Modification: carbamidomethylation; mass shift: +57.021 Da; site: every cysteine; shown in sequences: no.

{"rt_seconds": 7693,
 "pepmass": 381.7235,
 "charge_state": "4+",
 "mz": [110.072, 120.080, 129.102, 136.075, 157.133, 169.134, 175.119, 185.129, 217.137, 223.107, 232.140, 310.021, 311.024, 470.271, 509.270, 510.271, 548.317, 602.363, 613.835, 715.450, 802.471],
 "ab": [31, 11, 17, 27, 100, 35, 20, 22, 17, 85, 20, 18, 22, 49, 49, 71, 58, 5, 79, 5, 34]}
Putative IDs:
1. LALMGVHSLKIEGR | confident, 99%
Precursor mass error: -0.3 ppm
Matched intensity: 55%
Backbone bonds with an ion: 9 of 13
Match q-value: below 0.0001
Protein's organism: Pseudomonas putida
Neutral mass: 1522.865 Da
Order not shown by the fragments: L1-A2, G5-V6, K10-E12
Interpreted peaks:
175.119: y1
232.140: y2
602.363: y5
715.450: y6
802.471: y7
470.271: y8^2
548.317: y10^2
613.835: y11^2
185.129: b2
157.133: a2
110.072: imm(H)

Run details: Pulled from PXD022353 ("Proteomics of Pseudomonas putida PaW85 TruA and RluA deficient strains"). Sample from Pseudomonas putida KT2440. Recorded for this sample: strain: PaW85 (KT2440 isogenic); material: whole cells; genotype: truA deletion; medium: M9 glucose + casamino acids; time: mid-log phase. Digestion enzyme: trypsin. The instrument in this experiment was LTQ Orbitrap XL.